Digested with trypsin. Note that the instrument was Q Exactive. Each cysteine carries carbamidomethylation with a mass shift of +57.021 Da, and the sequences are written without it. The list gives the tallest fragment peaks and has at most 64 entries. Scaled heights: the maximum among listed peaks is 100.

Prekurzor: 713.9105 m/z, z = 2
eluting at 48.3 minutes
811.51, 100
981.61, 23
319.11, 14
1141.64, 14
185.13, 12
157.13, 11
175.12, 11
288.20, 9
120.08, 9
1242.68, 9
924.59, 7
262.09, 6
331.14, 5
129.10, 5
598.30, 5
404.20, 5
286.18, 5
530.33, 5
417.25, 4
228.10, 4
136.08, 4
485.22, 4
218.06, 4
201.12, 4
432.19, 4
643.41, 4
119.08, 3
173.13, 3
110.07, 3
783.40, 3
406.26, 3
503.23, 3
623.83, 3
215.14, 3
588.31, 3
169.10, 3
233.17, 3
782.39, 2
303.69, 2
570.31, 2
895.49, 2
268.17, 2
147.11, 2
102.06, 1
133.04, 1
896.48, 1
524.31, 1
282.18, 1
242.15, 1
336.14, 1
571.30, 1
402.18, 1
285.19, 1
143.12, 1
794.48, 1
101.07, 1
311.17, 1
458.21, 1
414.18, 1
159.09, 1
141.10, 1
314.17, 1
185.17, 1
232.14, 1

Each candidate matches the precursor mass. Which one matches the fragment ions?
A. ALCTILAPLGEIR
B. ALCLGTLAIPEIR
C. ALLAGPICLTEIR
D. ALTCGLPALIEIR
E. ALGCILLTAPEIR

ALTCGLPALIEIR (D). In terms of matched b and y ions, the counts are 6 for A, 7 for B, 5 for C, 14 for D and 7 for E.

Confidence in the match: confident
Assigned peaks: y1 +R (175.12), y2 +I (288.20), y3 +E (417.25), y4 +I (530.33), y5 +L (643.41), y7 +PA (811.51), y7²⁺ (406.26), y8 +L (924.59), y9 +G (981.61), y10 +C (1141.64), y11 +T (1242.68), b2 +AL (185.13), b3 +T (286.18), b5 +CG (503.23), y7-NH3 (794.48), b3-H2O (268.17), b5-H2O (485.22), b6-H2O (598.30), a2 (157.13), internal-PA-CO (141.10), internal-PA (169.10), internal-LT (215.14), internal-CG (218.06), internal-TC (262.09), internal-LPA (282.18), internal-TCG (319.11), internal-CGL (331.14), internal-LTCG (432.19), internal-PALIE (524.31), Imm-E (102.06), Imm-C(cam) (133.04)